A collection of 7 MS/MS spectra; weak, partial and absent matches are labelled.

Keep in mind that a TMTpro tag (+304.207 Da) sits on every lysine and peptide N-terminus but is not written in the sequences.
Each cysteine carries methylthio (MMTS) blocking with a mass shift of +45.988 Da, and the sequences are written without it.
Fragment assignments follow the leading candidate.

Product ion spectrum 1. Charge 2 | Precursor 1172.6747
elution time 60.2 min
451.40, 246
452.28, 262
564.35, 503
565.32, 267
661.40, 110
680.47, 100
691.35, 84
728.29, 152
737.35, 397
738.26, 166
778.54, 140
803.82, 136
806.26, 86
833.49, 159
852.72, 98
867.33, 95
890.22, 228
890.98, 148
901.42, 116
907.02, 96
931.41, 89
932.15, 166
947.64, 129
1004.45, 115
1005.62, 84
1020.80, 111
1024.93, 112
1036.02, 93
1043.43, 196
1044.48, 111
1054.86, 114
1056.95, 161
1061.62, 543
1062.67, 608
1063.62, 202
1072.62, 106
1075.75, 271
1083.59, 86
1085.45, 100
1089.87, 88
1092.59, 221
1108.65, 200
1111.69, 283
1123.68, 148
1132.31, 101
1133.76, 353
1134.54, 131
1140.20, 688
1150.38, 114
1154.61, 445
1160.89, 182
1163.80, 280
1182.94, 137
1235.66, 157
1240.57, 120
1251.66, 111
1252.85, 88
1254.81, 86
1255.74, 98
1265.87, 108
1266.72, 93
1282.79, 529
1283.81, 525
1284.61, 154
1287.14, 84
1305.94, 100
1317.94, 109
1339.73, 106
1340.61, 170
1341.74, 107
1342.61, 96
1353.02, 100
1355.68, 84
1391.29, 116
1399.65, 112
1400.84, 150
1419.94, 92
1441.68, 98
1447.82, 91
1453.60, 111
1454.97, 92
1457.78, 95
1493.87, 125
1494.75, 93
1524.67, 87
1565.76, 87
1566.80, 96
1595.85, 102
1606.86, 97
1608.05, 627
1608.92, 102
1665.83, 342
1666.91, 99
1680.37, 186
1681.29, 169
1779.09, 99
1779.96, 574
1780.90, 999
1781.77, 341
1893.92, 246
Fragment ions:
- 451.40: y(1)
- 564.35: y(2)
- 778.54: y(4)
- 1061.62: y(7)
- 1493.87: y(8)
- 1779.09: y(11)
- 890.22: y(11)^2
- 565.32: b(2)
- 737.35: b(4)
- 1282.79: b(6)
- 1339.73: b(7)
- 1565.76: b(9)
- 1779.96: b(11)
- 738.26: b(4) 13C
- 1283.81: b(6) 13C
- 1494.75: y(8) 13C
- 1566.80: b(9) 13C
Rank 1: MEGDLKGPEVDIK with an M+1 precursor
Estimated confidence: 99%
Elemental formula: C85[13C]21H178N18[15N]6O31S

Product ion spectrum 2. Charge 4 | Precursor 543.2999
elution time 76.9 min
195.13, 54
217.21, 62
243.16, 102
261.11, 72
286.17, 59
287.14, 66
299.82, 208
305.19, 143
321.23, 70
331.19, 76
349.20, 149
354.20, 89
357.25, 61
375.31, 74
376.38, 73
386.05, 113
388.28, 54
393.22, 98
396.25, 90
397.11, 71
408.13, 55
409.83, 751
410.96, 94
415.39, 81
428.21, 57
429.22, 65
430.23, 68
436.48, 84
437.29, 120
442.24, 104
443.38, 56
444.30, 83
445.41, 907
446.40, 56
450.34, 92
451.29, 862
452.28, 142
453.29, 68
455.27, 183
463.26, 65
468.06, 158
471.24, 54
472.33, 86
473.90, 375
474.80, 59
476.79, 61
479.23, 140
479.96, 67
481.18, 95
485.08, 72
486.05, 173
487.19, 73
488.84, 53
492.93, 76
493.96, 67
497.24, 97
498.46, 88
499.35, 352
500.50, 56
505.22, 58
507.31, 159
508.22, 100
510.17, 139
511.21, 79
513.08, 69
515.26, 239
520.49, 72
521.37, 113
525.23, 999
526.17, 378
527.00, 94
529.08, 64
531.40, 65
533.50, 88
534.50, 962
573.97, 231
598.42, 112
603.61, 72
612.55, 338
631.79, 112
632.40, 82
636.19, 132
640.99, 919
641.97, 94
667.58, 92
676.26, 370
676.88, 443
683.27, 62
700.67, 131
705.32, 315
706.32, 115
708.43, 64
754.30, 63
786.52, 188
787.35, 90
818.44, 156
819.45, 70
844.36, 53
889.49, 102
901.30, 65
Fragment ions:
- 451.29: y(1)
- 598.42: y(2)
- 299.82: y(2)^2
- 450.34: y(5)^2
- 612.55: y(8)^2
- 640.99: y(9)^2
- 676.26: y(10)^2
- 705.32: b(4)
- 818.44: b(5)
- 889.49: b(6)
- 473.90: b(7)^2
- 700.67: b(11)^2
- 786.52: b(13)^2
- 452.28: y(1) 13C
- 706.32: b(4) 13C
- 819.45: b(5) 13C
Rank 1: GDLDIAGPNLEGDFK with an M+1 precursor
Estimated confidence: 99%
Elemental formula: C84[13C]14H155N19[15N]4O31

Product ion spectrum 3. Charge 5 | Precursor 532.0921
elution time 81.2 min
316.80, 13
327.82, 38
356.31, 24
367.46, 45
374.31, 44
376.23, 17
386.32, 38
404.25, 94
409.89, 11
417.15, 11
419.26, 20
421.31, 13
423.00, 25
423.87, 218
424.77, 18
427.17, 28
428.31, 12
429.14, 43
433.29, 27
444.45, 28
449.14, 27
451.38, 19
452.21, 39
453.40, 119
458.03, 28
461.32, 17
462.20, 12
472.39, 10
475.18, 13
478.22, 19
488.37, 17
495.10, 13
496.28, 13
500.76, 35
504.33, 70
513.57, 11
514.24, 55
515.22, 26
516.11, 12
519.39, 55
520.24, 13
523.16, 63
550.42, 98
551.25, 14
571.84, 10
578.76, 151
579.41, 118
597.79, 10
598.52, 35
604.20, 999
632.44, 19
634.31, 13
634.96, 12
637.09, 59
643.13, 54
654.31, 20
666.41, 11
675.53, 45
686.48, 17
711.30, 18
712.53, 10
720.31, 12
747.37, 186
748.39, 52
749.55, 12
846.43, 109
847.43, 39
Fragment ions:
- 550.42: y(6)^2
- 578.76: y(7)^2
- 404.25: b(1)
- 519.39: b(2)
- 747.37: b(4)
- 846.43: b(5)
- 423.87: b(5)^2
- 433.29: y(1)-18
- 604.20: y(13)^3 or a(3)
- 520.24: b(2) 13C
- 748.39: b(4) 13C
- 847.43: b(5) 13C
Rank 1: VDIDVPDVDVQGPDWHLK with an M+1 precursor
Estimated confidence: 99%
Elemental formula: C108[13C]14H189N25[15N]4O36

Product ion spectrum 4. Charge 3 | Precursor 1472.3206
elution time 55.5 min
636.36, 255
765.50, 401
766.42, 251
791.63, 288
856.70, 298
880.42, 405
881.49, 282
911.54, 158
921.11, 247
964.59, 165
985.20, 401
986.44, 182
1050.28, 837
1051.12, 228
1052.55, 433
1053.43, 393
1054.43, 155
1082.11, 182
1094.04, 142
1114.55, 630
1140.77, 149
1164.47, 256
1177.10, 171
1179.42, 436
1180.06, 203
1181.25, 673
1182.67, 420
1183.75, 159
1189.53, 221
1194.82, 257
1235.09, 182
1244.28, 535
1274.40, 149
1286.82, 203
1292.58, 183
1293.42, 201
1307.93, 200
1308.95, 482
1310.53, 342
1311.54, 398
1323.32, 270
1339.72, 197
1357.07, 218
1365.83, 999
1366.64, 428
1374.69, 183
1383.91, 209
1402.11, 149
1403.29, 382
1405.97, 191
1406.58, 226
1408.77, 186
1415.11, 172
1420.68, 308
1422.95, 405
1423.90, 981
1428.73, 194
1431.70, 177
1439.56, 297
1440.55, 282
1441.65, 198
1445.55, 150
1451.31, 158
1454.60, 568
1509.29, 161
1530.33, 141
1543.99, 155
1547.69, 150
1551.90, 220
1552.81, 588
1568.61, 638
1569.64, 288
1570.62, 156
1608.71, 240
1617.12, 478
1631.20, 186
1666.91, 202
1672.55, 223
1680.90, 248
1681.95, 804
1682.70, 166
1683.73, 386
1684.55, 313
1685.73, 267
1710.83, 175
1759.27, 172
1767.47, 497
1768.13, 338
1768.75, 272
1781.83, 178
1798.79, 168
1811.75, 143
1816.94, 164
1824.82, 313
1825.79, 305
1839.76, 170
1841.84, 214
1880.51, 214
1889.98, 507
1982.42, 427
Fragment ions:
- 636.36: y(3)
- 765.50: y(4)
- 880.42: y(5)
- 1052.55: y(7)
- 1181.25: y(8)
- 1310.53: y(9)
- 1439.56: y(10)
- 1568.61: y(11)
- 1683.73: y(12)
- 1798.79: y(13)
- 964.59: y(14)^2
- 1286.82: y(19)^2
- 856.70: b(9)^2
- 921.11: b(10)^2
- 1050.28: b(12)^2
- 1114.55: b(13)^2
- 1179.42: b(14)^2
- 1365.83: b(17)^2
- 1422.95: b(18)^2
- 1617.12: b(21)^2
- 1767.47: b(24)^2
- 1824.82: b(25)^2
- 1164.47: y(8)-17
- 1292.58: y(9)-18
- 766.42: y(4) 13C
- 881.49: y(5) 13C
- 1440.55: y(10) 13C
- 1569.64: y(11) 13C
- 1684.55: y(12) 13C
Rank 1: N[+0.9840]LKTEEEEEEEEEEEEDDEEEEGDDEGQK with an M+2 precursor
Estimated confidence: 45%
Competing matches: NLKTEEEEEEEEEEEEDDEEEEGDDEGQK with an M+3 precursor, probability 40%

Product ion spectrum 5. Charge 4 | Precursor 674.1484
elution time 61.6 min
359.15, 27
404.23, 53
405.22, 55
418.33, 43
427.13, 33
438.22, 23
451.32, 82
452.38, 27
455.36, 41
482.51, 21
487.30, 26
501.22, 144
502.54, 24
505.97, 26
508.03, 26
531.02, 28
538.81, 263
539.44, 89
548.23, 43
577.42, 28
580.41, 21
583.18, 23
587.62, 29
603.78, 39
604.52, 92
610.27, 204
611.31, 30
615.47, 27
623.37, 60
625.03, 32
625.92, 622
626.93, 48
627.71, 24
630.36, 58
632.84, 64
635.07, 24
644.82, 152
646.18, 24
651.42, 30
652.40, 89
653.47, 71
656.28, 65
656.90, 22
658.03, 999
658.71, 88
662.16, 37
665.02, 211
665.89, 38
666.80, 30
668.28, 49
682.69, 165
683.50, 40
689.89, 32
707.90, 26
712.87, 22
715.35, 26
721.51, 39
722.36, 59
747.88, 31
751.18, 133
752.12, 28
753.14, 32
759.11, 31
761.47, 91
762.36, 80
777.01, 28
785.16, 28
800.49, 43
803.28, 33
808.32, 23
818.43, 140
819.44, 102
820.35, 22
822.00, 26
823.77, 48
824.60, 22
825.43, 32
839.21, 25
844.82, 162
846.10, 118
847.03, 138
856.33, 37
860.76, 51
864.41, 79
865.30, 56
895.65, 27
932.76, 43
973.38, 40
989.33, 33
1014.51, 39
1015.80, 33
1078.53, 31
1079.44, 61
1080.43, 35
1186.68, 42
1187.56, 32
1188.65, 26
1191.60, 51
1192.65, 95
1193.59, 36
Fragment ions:
- 451.32: y(1)
- 761.47: y(4)
- 818.43: y(5)
- 625.92: y(6)^2
- 682.69: y(7)^2
- 751.18: y(8)^2
- 501.22: y(8)^3
- 538.81: y(9)^3
- 610.27: y(11)^3
- 418.33: b(1)
- 652.40: b(3)
- 864.41: b(5)
- 1078.53: b(7)
- 1191.60: b(8)
- 665.02: b(9)^2
- 487.30: b(2)-18
- 452.38: y(1) 13C
- 865.30: b(5) 13C
Rank 1: ISM[+15.9949]PDVDLHLKGPNVK with an M+2 precursor
Estimated confidence: 98%
Elemental formula: C102[13C]21H206N24[15N]6O33S

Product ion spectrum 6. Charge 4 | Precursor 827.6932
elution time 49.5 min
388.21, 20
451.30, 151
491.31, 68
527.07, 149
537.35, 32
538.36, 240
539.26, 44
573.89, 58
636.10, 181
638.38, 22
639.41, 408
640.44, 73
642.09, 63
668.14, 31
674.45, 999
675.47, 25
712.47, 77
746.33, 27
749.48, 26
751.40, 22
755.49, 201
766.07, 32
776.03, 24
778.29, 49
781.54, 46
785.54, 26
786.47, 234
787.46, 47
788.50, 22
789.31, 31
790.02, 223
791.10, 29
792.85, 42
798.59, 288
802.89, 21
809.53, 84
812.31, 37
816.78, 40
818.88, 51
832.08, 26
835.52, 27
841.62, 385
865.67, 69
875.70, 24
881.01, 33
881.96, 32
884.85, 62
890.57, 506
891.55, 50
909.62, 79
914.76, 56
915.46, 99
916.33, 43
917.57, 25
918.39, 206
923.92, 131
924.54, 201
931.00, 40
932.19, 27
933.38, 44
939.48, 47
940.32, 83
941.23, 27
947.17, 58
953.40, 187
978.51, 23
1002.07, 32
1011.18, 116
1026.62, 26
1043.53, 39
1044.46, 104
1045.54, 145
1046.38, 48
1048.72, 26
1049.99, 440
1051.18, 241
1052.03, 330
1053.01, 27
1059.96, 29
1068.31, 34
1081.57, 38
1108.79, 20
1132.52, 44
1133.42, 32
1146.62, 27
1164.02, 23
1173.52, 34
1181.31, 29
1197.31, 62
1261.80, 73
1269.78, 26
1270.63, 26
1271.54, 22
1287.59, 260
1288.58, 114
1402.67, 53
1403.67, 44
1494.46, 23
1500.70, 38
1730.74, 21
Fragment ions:
- 451.30: y(1)
- 538.36: y(2)
- 639.41: y(3)
- 786.47: y(4)
- 915.46: y(5)
- 1044.46: y(6)
- 1173.52: y(7)
- 1287.59: y(8)
- 1402.67: y(9)
- 1081.57: y(13)^2
- 491.31: b(2)
- 1146.62: b(8)
- 790.02: b(9)^2
- 636.10: b(12)^3
- 1011.18: b(13)^2
- 674.45: b(13)^3
- 755.49: b(15)^3
- 798.59: b(16)^3
- 1261.80: b(17)^2
- 841.62: b(17)^3
- 890.57: b(18)^3
- 924.54: b(19)^3
- 1270.63: y(8)-17
- 953.40: b(12)^2 or b(20)^3
- 539.26: y(2) 13C
- 640.44: y(3) 13C
- 787.46: y(4) 13C
- 916.33: y(5) 13C
- 1271.54: y(8)-17 13C
- 1288.58: y(8) 13C
- 1403.67: y(9) 13C
Rank 1: ADRETVAVKPTEN[+0.9840]NEEEFTSK
Estimated confidence: 80%
Competing matches: ADRETVAVKPTENN[+0.9840]EEEFTSK, probability 20%

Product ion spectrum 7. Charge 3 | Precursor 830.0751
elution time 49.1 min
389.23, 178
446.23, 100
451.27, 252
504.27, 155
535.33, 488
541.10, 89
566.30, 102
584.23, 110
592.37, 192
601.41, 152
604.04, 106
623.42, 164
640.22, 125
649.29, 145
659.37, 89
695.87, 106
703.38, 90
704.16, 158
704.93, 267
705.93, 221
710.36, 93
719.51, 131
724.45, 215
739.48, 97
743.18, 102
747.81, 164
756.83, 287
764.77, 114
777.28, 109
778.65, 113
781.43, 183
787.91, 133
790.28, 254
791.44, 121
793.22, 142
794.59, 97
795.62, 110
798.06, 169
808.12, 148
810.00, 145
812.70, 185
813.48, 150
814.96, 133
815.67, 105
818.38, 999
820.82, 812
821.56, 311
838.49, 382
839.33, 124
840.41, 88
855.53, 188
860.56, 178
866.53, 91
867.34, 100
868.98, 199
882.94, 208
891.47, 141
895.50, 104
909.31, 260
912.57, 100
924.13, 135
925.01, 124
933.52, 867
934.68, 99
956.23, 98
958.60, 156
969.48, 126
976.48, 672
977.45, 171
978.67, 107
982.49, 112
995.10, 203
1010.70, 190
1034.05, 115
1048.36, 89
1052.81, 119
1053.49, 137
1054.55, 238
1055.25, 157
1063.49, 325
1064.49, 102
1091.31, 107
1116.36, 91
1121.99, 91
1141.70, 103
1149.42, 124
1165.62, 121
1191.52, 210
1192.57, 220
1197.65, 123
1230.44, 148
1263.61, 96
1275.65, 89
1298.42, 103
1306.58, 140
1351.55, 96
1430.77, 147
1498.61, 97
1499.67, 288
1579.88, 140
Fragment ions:
- 451.27: y(1)
- 623.42: y(3)
- 724.45: y(4)
- 838.49: y(5)
- 909.31: y(6)
- 649.29: y(10)^2
- 756.83: y(12)^2
- 535.33: b(2)
- 976.48: b(6)
- 1063.49: b(7)
- 1191.52: b(8)
- 1306.58: b(9)
- 882.94: b(14)^2
- 933.52: b(15)^2
- 891.47: y(6)-18
- 790.28: b(5) or b(12)^2
- 839.33: y(5) 13C
- 1064.49: b(7) 13C
Rank 1: TEPSAWSQDTGDANTN[+0.9840]GK
Estimated confidence: 95%
Elemental formula: C92[13C]14H164N24[15N]4O40

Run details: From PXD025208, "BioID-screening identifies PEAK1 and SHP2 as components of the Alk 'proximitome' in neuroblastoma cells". The sample originates from Homo sapiens. Streptavidin pull-down of biotinylated proteins, on-bead LysC/trypsin digestion, TMTpro 16-plex labelling, high-pH reversed-phase fractionation into 5 fractions; nanoLC C18 on Orbitrap Fusion Lumos, SPS-MS3 reporter quantitation. Conditions of this sample: strain: neuroblastoma cell line expressing inducible ALK-BirA*; material: cells; extract: streptavidin pull-down of biotinylated proteins. Digestion of the proteins employed trypsin. Which instrument and fragmentation? Orbitrap Fusion Lumos and CID. Fragments were measured at unit resolution, so match them within 0.5 m/z.